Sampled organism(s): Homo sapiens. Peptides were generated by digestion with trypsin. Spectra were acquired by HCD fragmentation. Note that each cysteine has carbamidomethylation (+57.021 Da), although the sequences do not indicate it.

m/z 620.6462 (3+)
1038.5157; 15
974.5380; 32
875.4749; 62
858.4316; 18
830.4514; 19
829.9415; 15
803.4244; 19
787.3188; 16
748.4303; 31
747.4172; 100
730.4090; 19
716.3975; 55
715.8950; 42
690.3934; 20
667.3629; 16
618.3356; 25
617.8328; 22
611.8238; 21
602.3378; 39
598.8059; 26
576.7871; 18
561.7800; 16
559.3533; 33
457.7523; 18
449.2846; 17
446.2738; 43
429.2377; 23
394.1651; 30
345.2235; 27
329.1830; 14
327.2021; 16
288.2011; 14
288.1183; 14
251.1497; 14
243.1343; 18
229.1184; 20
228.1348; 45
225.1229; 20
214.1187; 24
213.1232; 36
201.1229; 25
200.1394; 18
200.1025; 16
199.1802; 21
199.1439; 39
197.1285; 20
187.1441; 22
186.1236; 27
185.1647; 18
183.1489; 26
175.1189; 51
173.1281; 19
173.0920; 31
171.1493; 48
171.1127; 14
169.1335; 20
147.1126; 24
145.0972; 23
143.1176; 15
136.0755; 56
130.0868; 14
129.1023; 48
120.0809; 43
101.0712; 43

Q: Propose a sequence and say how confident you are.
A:
- TADADQQGVVQGMITGIR [99%]

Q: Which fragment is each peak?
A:
101.0712 Q immonium
145.0972 a(2)
173.0920 b(2)
175.1189 y(1)
288.1183 b(3)
288.2011 y(2)
327.2021 internal VVQ
345.2235 y(3)
429.2377 y(4)-NH3
446.2738 y(4)
559.3533 y(5)
690.3934 y(6)
747.4172 y(7)
787.3188 b(8)
875.4749 y(8)
974.5380 y(9)

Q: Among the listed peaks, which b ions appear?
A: b2, b3 and b8.

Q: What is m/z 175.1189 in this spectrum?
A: The ion y(1) accounts for m/z 175.1189: the last residue (R), charge 1+.